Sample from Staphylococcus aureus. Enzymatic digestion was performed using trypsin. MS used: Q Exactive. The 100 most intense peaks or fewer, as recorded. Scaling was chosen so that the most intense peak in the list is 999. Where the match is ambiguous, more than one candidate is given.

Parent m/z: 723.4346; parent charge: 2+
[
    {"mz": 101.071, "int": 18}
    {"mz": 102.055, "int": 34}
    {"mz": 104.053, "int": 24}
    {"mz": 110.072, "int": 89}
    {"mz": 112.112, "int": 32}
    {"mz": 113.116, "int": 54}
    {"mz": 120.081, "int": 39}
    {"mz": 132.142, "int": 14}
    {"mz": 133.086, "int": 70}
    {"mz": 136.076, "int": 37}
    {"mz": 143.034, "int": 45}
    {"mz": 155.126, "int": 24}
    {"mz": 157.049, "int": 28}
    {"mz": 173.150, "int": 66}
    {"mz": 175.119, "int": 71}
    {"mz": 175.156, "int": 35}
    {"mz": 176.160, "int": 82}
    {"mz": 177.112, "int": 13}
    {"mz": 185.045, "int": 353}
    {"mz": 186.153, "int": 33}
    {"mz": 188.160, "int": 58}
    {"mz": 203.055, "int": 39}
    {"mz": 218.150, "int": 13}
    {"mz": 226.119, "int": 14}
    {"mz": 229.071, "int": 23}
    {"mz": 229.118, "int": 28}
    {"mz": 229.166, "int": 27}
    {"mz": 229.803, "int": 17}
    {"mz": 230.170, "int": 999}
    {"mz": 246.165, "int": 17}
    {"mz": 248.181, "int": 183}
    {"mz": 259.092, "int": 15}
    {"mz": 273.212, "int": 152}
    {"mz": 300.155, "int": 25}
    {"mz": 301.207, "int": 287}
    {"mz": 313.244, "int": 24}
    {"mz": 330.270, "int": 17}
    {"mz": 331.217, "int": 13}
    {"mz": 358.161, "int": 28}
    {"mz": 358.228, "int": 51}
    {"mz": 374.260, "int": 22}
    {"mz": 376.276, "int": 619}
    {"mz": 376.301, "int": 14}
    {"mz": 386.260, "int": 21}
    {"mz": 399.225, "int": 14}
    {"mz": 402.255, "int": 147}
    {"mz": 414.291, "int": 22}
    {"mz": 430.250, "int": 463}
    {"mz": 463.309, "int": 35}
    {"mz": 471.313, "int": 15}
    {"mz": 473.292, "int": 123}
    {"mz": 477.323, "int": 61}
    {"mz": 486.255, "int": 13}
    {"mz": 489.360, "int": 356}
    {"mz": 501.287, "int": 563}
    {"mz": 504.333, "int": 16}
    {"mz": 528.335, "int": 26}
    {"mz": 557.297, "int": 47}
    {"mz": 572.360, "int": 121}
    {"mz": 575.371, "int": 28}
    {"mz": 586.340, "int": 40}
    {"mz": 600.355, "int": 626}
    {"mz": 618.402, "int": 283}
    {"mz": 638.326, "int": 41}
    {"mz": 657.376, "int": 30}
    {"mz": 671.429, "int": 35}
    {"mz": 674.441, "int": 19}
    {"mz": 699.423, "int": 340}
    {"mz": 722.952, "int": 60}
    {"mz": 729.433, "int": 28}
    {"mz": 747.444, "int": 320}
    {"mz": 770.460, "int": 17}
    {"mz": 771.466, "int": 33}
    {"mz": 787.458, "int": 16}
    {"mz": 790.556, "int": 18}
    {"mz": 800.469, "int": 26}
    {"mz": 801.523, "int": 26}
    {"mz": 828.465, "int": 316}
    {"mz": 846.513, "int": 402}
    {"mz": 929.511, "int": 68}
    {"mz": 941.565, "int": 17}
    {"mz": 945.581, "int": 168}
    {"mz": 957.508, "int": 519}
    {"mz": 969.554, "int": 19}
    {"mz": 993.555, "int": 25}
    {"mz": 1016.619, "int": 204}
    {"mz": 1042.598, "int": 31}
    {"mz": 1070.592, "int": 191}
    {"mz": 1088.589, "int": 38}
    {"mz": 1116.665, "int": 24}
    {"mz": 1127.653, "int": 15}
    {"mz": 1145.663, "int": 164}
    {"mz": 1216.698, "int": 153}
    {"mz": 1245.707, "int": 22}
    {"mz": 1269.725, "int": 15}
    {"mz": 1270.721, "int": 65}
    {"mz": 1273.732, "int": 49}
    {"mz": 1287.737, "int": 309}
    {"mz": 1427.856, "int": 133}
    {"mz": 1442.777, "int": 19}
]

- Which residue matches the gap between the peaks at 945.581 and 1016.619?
  Spacing 71.038 -> alanine (A), residue mass 71.037.

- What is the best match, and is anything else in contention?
    (tmt)-AEAVVEEIK(tmt), 0.99

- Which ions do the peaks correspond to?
  102.06 imm E, 229.12 int VE, 230.17 intact tag, 259.09 int EE, 273.21 a1, 300.16 int EAV, 301.21 b1, 358.16 int VEE, 376.28 y1, 399.23 int EAVV, 402.26 a2, 430.25 b2, 473.29 y6++, 489.36 y2, 501.29 b3, 572.36 a4, 600.36 b4, 618.40 y3, 671.43 a5, 699.42 b5, 729.43 y4-H2O, 747.44 y4, 800.47 a6, 828.47 b6, 846.51 y5, 929.51 a7, 945.58 y6, 957.51 b7, 1016.62 y7, 1042.60 a8, 1070.59 b8, 1127.65 y8-H2O, 1145.66 y8

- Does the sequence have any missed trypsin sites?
  No missed sites.

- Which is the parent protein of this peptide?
  3-oxoacyl-[acyl-carrier-protein] reductase FabG (fabG, P0A0H9), residues 42 to 50.

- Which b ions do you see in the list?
  b1, b2, b3, b4, b5, b6, b7 and b8.

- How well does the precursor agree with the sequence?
  Referenced to the computed m/z of 723.4344, the error is +0.2 ppm.